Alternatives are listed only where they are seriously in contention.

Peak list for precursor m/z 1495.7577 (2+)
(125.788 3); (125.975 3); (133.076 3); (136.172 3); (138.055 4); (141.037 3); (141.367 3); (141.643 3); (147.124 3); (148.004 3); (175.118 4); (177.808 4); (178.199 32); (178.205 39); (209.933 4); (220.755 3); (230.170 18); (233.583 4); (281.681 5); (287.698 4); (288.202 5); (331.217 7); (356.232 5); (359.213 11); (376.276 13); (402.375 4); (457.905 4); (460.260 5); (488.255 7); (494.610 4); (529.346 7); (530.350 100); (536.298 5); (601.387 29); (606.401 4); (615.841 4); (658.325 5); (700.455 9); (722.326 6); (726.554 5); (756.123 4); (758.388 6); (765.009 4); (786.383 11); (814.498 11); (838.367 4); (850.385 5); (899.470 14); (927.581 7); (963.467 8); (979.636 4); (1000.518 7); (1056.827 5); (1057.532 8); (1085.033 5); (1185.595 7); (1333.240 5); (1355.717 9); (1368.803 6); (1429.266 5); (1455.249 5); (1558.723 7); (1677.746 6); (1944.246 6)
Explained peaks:
mz,ion
376.28,y1
530.35,y3
601.39,y4
700.46,y5
814.50,y6
927.58,y7
1368.80,y11
359.21,b1
488.26,b2
722.33,b4
850.39,b5
963.47,b6
658.33,b4-CH4SO
786.38,b5-CH4SO
899.47,b6-CH4SO
1000.52,b7-CH4SO
1057.53,b8-CH4SO
1185.60,b9-CH4SO
1558.72,b13-CH4SO
331.22,a1
460.26,a2
230.17,whole tag
Interpretation: (+229.16)-EEM(+15.99)SQLTGQNSGDVNVEINVAPGK(+229.16) [firm]
Chemical formula: C119[13C]8H210N32[15N]2O46S
Theoretical neutral mass: 2989.5068 Da
Intensity explained: 55%
Bonds covered: 12 of 23
Protein: Keratin, type I cytoskeletal 9 (KRT9, P35527)
Organism: Homo sapiens

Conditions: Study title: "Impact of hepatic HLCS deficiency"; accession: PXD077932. Derived from Mus musculus. Sample conditions: run type: fraction series; material: liver; genotype: Hlcs floxed; time: 24 h fasted; tmt mix: eGFP-injected control and iCre-injected Hlcs liver knockout; fraction: 19. The enzyme used for digestion was trypsin. Note that the data were acquired on Orbitrap Fusion Lumos with HCD fragmentation.